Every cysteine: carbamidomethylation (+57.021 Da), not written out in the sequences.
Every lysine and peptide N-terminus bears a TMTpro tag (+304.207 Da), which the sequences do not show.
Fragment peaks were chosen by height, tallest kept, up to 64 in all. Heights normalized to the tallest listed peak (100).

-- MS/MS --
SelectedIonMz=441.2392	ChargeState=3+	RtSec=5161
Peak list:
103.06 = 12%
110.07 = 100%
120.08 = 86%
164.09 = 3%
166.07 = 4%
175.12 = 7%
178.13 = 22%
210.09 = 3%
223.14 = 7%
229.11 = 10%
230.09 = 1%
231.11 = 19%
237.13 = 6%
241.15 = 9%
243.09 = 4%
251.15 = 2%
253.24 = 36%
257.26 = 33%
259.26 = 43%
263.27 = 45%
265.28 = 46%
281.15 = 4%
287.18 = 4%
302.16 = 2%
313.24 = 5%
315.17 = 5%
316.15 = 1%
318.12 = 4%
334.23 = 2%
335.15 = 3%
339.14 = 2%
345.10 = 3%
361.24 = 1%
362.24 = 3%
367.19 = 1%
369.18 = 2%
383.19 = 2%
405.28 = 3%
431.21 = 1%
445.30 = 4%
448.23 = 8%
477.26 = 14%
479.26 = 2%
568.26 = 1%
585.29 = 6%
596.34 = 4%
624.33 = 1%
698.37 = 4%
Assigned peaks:
mz,ion
110.07,imm. H
120.08,imm. F
175.12,y1
251.15,int(LH)
318.12,y2-17
334.23,a1
335.15,y2
362.24,b1
431.21,y3-17
448.23,y3
477.26,b2
568.26,y4-17
585.29,y4
596.34,a3
624.33,b3
698.37,y5
Peptide: GDFLHLCR [almost certain]
Error: +1.8 ppm | Backbone bonds with an ion: 7 of 7 | Protein match: THO complex subunit 2 (Thoc2, A0A8C2M7L1) | Position in protein: 22-29 | Precursor neutral mass: 1320.696 Da

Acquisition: The analysed material came from Cricetulus griseus. The study examines how S-sulfocysteine, a cysteine derivative used in feeds, is taken up and metabolized by antibody-producing CHO-K1 GS cells during a fed-batch process. Cells fed cysteine or S-sulfocysteine were sampled over culture days for metabolomics and TMT-based proteomics. These runs are high-pH fractions of one TMT-multiplexed day-10 proteome sample. Sample details: run type: fraction series; strain: CHO-K1 GS; material: cells; extract: tryptic peptides, high pH reversed-phase fraction; fraction: fraction 3. enzyme=trypsin. Instrument used: timsTOF Pro.